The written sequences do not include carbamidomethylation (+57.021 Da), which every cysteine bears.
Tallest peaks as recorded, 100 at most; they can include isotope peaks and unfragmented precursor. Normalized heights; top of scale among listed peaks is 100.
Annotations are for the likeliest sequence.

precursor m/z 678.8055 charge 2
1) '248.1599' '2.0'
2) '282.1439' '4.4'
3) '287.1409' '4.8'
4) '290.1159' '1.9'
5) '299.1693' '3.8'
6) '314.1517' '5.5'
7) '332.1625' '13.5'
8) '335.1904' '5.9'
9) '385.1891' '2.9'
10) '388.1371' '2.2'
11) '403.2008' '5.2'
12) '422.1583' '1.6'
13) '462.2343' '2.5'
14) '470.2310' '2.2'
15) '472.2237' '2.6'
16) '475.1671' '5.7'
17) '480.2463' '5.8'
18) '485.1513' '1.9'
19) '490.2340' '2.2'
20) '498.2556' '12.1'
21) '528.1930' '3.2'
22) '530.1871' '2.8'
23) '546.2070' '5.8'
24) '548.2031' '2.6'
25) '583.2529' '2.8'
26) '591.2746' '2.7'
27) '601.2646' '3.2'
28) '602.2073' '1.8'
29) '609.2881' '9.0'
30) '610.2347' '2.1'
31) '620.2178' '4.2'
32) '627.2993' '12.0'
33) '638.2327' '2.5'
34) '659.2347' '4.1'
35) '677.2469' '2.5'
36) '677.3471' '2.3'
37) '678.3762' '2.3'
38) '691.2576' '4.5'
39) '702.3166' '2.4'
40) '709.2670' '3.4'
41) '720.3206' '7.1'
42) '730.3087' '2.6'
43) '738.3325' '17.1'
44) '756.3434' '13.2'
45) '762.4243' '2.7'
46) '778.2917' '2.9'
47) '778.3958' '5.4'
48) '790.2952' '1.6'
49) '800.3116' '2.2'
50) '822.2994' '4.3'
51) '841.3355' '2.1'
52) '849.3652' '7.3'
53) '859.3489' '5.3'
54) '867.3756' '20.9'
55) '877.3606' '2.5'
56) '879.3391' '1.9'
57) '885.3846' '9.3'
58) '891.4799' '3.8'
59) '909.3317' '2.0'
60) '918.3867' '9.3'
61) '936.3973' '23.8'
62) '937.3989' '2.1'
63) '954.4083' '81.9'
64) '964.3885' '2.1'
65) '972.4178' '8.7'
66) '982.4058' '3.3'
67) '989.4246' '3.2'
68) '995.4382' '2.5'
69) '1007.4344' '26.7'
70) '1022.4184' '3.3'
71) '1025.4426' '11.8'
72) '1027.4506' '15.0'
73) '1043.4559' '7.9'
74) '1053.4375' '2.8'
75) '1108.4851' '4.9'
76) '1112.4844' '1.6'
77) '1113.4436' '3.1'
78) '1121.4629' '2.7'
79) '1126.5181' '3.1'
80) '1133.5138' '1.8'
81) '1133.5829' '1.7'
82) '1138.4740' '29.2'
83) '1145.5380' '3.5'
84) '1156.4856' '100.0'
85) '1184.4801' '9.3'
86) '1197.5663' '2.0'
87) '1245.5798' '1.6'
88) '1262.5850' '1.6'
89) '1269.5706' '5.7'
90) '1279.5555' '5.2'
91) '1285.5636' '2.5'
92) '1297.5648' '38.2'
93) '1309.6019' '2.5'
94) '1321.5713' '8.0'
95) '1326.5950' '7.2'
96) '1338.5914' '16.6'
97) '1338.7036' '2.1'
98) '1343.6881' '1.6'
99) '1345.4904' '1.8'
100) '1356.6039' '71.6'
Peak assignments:
mz,ion
248.16,y2
335.19,y3
498.26,y4
627.30,y5
756.34,y6
867.38,y7
954.41,y8
1025.44,y9
1156.49,y10
1269.57,y11
332.16,b3
403.20,b4
490.23,b5
601.26,b6
730.31,b7
859.35,b8
1022.42,b9
480.25,y4-H2O
609.29,y5-H2O
738.33,y6-H2O
849.37,y7-H2O
936.40,y8-H2O
1007.43,y9-H2O
1138.47,y10-H2O
314.15,b3-H2O
385.19,b4-H2O
472.22,b5-H2O
583.25,b6-H2O
841.34,b8-H2O
702.32,a7
1356.60,prec
290.12,int. MAS
422.16,int. EEY
937.40,y8-H2O 13C
Interpretation: SLMASE[-18.0106]EEYSTK 55%; alternatively SLMASEE[-18.0106]EYSTK 15%; alternatively SLMASEEE[-18.0106]YSTK 15%; alternatively SLMASEEEYS[-18.0106]TK 5%
Observed mass: 1355.596 Da

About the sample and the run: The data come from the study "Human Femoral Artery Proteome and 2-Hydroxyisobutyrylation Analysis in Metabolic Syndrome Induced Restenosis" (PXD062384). The sample material stems from Homo sapiens. For digestion, trypsin was used. The instrument in this experiment was timsTOF Pro. Fragments with a clear isotope pattern were recalculated as singly charged ions.